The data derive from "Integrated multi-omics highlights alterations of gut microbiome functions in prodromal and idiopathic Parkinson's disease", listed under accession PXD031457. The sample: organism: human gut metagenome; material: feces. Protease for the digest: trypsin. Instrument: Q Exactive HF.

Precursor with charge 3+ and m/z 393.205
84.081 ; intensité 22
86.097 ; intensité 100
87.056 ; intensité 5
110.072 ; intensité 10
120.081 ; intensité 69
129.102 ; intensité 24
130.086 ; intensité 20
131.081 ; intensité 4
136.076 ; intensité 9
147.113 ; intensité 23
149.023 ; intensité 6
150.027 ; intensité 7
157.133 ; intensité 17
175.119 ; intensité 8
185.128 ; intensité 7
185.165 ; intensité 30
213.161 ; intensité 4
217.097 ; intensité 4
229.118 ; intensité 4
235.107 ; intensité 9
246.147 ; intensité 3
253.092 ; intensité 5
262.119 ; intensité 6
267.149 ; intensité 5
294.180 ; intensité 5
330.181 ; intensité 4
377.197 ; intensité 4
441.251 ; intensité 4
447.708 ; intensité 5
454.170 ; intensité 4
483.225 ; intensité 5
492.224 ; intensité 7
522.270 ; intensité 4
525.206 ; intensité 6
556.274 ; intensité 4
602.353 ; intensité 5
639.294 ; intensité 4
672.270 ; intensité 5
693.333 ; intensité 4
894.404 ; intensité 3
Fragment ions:
* 147.113 = y1
* 294.180 = y2
* 441.251 = y3
* 556.274 = y4
* 693.333 = y5
* 894.404 = y7
* 447.708 = y7++
* 483.225 = y8++
* 213.161 = b2
* 129.102 = y1-H2O
* 130.086 = y1-NH3
* 185.165 = a2
* 157.133 = int(IA-CO)
* 185.128 = int(IA)
* 253.092 = int(HD)
* 454.170 = int(SNHD)
* 84.081 = Imm-K-NH3
* 86.097 = Imm-L/I
* 87.056 = Imm-N
* 110.072 = Imm-H
* 120.081 = Imm-F
Ranked matches: {"VIASNHDFFK": "99%"}
Mods: none; Monoisotopic mass: 1176.5928 Da; Matched intensity: 78%; Bond coverage: 7 of 9; Observed mass: 1176.593 Da; Order not fixed by the main ion series: V1-I2, S4-N5